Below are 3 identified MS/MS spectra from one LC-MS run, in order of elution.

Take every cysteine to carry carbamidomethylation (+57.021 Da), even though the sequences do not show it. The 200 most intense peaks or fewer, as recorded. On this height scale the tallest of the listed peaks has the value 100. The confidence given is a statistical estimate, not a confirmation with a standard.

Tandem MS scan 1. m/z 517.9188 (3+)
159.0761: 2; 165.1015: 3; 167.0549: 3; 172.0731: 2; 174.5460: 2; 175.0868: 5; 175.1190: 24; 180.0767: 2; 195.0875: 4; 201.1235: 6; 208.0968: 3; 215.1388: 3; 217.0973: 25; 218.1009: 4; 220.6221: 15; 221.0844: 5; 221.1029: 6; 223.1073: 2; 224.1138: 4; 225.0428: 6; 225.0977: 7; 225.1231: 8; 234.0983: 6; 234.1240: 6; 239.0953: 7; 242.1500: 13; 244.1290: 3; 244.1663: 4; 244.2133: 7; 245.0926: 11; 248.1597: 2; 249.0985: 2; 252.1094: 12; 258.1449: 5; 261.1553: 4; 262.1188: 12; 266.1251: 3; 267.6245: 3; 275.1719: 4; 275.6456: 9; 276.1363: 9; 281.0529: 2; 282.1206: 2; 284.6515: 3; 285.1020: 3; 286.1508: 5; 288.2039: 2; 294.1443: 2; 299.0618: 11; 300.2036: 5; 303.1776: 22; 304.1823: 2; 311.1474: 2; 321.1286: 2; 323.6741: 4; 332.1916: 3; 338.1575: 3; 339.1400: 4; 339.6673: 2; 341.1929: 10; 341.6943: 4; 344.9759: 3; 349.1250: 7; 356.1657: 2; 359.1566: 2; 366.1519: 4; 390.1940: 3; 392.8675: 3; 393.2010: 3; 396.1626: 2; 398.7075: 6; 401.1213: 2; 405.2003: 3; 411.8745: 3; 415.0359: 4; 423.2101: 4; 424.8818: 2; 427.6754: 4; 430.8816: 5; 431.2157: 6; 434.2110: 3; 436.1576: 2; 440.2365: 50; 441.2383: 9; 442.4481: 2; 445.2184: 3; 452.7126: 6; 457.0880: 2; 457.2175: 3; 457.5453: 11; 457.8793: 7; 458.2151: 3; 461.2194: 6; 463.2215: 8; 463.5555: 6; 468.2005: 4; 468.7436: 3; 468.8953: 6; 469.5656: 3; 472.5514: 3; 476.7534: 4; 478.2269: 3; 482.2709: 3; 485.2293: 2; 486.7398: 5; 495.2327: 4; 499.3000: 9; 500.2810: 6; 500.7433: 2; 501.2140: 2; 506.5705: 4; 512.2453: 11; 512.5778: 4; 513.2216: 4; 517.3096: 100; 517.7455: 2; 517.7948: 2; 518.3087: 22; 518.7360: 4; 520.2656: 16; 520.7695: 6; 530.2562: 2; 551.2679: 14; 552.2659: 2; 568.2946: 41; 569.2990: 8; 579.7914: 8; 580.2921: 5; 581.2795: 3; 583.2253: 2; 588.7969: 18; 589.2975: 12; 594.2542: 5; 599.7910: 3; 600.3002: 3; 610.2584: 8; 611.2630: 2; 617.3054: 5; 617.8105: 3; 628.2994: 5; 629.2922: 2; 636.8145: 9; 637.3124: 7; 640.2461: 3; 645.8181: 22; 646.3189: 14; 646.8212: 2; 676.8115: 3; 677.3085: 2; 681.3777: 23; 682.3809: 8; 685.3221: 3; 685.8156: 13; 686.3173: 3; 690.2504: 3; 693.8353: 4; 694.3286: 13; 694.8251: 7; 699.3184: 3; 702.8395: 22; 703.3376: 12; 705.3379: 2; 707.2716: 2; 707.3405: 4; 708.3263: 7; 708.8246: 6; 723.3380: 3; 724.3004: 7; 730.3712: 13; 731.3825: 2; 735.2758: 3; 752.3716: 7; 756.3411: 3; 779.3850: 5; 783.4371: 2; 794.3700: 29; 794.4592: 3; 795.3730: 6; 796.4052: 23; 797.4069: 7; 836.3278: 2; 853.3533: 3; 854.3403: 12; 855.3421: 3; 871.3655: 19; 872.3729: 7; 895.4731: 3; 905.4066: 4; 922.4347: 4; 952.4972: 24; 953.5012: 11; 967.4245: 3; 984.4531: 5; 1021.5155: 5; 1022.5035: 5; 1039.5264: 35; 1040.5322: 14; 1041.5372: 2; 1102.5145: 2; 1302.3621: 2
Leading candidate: FNGGHSGVDIQHQR
Match confidence: 0.99
Chemical formula: C65H98N24O21
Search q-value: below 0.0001
From protein: Aminoacyl-histidine dipeptidase, putative (EHI_042170, C4M4H1)
Protein's organism: Entamoeba histolytica
Peak annotations: 440.24 y3, 568.29 y4, 1039.53 y9, 175.12 y1, 952.50 y8, 796.41 y6, 681.38 y5, 645.82 y12++, 303.18 y2, 702.84 y13++, 871.37 b9, 588.80 y10++, 520.27 y9++, 220.62 y3++, 551.27 y4-NH3, 646.32 y12++ isotope, 1040.53 y9 isotope, 694.33 y13-NH3++, 242.15 int. IQ, 854.34 b9-NH3, 262.12 b2, 703.34 y13++ isotope, 252.11 int. GGH, 589.30 y10++ isotope, 953.50 y8 isotope, 512.25 prec-NH3+++, 245.09 b2-NH3, 341.19 y5++, 441.24 y3 isotope, 276.14 y4-NH3++, 636.81 y12-H2O++, 579.79 y10-H2O++, 569.30 y4 isotope, 682.38 y5 isotope, 797.41 y6 isotope, 225.10 int. HS, 694.83 y13-NH3++ isotope, 872.37 b9 isotope, 637.31 y12-H2O++ isotope, 398.71 y6++, 468.90 y13+++, 520.77 y9++ isotope, 234.12 a2, 431.22 y12+++ isotope, 580.29 y10-H2O++ isotope, 1022.50 y9-NH3, 617.31 y11++, 779.39 y6-NH3, 1021.52 y9-H2O, 430.88 y12+++, 984.45 b10, 286.15 y2-NH3, 195.09 int. GH, 423.21 y3-NH3, 339.14 int. GGHS, 341.69 y5++ isotope, 512.58 prec-NH3+++ isotope, 366.15 int. NGGH, 476.75 y8++, 427.68 b9-NH3++, 513.22 b5, 693.84 y13-H2O++, 640.25 b7-NH3, 266.13 int. QH, 853.35 b9-H2O, 756.34 b8, 244.13 int. SGV, 895.47 y7, 284.65 y4++, 390.19 y6-NH3++, 855.34 b9-NH3 isotope, 411.87 y11+++, 967.42 b10-NH3, 617.81 y11++ isotope, 282.12 int. GHS, 552.27 y4-NH3 isotope, 583.23 b6-NH3, 646.82 y12++ 2nd isotope, 1041.54 y9 2nd isotope, 304.18 y2 isotope, 172.07 int. NG, 359.16 int. SGVD

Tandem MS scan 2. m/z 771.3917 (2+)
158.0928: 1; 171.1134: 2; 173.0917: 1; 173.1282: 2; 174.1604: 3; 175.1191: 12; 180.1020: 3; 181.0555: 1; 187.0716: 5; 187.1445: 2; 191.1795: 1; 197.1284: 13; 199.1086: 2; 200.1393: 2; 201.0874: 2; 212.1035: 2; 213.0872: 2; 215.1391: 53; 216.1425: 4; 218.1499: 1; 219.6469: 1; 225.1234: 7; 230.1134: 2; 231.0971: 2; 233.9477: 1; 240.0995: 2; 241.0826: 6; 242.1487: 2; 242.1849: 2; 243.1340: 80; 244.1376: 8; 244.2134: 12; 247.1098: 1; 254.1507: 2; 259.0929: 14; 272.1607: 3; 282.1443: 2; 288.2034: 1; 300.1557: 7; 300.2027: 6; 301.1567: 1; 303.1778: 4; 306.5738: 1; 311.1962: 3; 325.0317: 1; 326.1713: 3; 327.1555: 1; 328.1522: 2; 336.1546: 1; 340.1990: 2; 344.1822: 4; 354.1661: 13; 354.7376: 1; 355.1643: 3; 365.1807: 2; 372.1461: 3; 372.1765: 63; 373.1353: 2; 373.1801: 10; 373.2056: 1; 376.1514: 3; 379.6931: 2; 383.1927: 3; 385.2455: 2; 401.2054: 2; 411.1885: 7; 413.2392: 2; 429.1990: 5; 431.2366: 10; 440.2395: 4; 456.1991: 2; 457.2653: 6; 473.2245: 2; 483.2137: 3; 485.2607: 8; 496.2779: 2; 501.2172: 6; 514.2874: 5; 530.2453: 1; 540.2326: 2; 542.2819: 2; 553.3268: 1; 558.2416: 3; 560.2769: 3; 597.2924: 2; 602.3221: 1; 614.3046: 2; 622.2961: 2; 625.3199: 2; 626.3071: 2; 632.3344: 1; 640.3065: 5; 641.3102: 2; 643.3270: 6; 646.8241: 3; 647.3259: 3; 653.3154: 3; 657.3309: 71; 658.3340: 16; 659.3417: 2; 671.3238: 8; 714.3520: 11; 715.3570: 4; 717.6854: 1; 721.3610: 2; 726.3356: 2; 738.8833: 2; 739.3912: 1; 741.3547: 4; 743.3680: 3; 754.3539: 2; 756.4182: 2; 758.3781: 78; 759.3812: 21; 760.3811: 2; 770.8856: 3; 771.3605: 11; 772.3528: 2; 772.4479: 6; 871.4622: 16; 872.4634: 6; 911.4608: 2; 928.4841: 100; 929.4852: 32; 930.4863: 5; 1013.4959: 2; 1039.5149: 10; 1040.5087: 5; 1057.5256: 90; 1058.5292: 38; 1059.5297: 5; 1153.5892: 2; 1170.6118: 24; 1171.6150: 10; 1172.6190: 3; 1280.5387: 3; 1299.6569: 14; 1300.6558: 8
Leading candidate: LEEIEGITPEQQR
Match confidence: 0.99
Chemical formula: C65H108N18O25
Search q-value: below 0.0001
From protein: Ubiquitin-like, putative (EHI_103510, C4LVJ5)
Protein's organism: Entamoeba histolytica
Peak annotations: 928.48 y8, 1057.53 y9, 243.13 b2, 758.38 y6, 657.33 y5, 372.18 b3, 215.14 a2, 1058.53 y9 isotope, 929.49 y8 isotope, 1170.61 y10, 759.38 y6 isotope, 658.33 y5 isotope, 871.46 y7, 259.09 int. EE, 1299.66 y11, 354.17 b3-H2O, 175.12 y1, 431.24 y3, 1039.51 y9-H2O, 1171.62 y10 isotope, 373.18 b3 isotope, 1300.66 y11 isotope, 244.14 b2 isotope, 485.26 b4, 671.32 b6, 300.16 int. IEG, 225.12 b2-H2O, 872.46 y7 isotope, 457.27 a4, 643.33 a6, 501.22 int. EEIE, 241.08 int. EE-H2O, 429.20 int. EIEG, 1059.53 y9 2nd isotope, 640.31 y5-NH3, 187.07 int. EG, 930.49 y8 2nd isotope, 344.18 a3, 303.18 y2, 741.35 y6-NH3, 216.14 a2 isotope, 272.16 int. GIT, 560.28 y4, 653.32 b6-H2O, 1172.62 y10 2nd isotope, 254.15 int. GIT-H2O, 401.21 int. EGIT, 614.30 b5, 413.24 int. IEGI, 760.38 y6 2nd isotope, 659.34 y5 2nd isotope, 911.46 y8-NH3, 1153.59 y10-NH3, 171.11 int. GI, 328.15 int. TPE, 231.10 int. EE-CO, 199.11 int. TP, 641.31 y5-NH3 isotope, 282.14 int. IEG-H2O, 379.69 y6++, 158.09 y1-NH3, 301.16 int. IEG isotope

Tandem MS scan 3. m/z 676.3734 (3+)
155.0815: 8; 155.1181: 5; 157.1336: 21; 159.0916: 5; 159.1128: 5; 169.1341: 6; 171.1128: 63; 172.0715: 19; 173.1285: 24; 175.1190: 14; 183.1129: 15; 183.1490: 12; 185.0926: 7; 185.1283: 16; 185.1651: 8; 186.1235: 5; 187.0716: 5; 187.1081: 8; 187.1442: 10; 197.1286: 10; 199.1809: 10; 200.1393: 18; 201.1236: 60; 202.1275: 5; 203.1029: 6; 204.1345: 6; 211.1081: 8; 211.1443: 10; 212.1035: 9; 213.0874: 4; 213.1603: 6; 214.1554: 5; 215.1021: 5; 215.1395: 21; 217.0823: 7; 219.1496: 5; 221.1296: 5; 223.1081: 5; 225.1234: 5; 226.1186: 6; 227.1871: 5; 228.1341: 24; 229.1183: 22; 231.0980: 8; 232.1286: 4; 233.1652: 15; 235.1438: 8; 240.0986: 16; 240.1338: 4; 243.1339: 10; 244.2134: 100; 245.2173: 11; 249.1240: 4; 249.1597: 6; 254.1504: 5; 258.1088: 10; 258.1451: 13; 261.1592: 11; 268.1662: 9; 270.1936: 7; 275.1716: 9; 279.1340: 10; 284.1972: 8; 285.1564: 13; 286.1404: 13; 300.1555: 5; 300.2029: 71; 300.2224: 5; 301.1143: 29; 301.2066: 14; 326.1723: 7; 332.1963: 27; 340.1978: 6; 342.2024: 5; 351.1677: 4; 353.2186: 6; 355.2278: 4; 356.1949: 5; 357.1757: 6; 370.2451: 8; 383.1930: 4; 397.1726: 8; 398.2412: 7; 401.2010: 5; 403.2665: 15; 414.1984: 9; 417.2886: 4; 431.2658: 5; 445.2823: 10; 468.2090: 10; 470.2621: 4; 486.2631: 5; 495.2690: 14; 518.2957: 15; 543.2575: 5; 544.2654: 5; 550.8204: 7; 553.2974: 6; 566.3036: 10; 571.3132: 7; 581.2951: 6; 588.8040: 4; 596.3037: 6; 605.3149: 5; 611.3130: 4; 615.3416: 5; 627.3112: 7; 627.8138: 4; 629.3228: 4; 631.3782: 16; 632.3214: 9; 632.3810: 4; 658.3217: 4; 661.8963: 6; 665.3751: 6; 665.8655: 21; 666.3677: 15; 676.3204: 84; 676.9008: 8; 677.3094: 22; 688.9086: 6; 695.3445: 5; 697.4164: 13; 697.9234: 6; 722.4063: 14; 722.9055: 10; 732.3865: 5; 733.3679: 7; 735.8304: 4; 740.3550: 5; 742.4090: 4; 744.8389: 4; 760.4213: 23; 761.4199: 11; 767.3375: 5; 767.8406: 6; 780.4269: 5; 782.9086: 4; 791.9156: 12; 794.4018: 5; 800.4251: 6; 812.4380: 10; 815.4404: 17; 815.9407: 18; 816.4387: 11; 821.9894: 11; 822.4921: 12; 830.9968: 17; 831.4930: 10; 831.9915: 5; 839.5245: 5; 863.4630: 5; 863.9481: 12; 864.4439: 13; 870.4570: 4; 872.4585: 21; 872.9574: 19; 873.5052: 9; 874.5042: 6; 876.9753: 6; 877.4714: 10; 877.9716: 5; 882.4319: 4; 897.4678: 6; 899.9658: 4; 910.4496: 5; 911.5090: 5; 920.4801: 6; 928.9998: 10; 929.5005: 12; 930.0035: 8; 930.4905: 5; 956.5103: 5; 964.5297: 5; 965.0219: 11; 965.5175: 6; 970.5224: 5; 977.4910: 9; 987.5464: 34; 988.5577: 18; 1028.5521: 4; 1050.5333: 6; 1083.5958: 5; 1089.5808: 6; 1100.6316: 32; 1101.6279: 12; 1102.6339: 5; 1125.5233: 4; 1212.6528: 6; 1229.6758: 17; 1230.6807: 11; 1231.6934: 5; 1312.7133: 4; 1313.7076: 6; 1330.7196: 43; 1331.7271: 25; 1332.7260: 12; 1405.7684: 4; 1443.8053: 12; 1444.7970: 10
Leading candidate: VALNGEITELNLELDKQK
Match confidence: 0.99
Chemical formula: C88H151N23O31
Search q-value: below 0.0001
From protein: Myosin heavy chain (EHI_140720, C4M3P4)
Protein's organism: Entamoeba histolytica
Peak annotations: 171.11 b2, 1330.72 y11, 987.55 y8, 1100.63 y9, 301.11 int. NGE, 1331.73 y11 isotope, 760.42 y6, 872.46 y15++, 665.87 y11++, 872.96 y15++ isotope, 988.56 y8 isotope, 815.94 y14++ isotope, 815.44 y14++, 1229.68 y10, 631.38 y5, 666.37 y11++ isotope, 403.27 y3, 518.30 y4, 722.41 y12++, 285.16 int. LNG, 864.44 y15-NH3++ isotope, 258.15 y2-NH3, 863.95 y15-NH3++, 1332.73 y11 2nd isotope, 1443.81 y12, 1101.63 y9 isotope, 929.50 y16++ isotope, 816.44 y14++ 2nd isotope, 1230.68 y10 isotope, 761.42 y6 isotope, 877.47 b16++ isotope, 1444.80 y12 isotope, 929.00 y16++, 722.91 y12++ isotope, 414.20 int. LNGE, 275.17 y2, 873.51 y7, 370.25 a4, 930.00 y16++ 2nd isotope, 284.20 b3, 398.24 b4, 550.82 y9++, 1212.65 y10-NH3, 874.50 y7 isotope, 876.98 b16++, 357.18 int. ELN, 1313.71 y11-NH3, 300.16 int. GEI, 780.43 b8-H2O, 401.20 int. GEIT, 970.52 y8-NH3, 1102.63 y9 2nd isotope, 877.97 b16++ 2nd isotope, 1231.69 y10 2nd isotope, 1083.60 y9-NH3, 356.19 int. ALNG, 863.46 y15-H2O++, 910.45 b9-NH3, 615.34 y10++, 964.53 y17++, 632.38 y5 isotope, 470.26 int. ELNL, 1312.71 y11-H2O, 742.41 y6-H2O
Apparently also in the isolation window: LGISNATFADEVFVAPHNK (3+, m/z 677.35): 495.27 y4, 566.30 y5, 665.38 y6, 812.44 y7, 911.51 y8

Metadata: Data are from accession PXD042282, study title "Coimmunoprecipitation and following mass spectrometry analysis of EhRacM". The sample comes from Entamoeba histolytica HM-1:IMSS. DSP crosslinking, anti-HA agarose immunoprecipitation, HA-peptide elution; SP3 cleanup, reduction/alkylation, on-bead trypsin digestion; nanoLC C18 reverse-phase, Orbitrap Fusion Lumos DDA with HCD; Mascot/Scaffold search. The sample: strain: HM-1:IMSS; material: trophozoites; genotype: HA-EhRacM overexpression; treatment: DSP crosslinking; medium: BIS medium; extract: anti-HA co-immunoprecipitation eluate. Proteins were subjected to digestion with trypsin. Instrument = Orbitrap Fusion Lumos.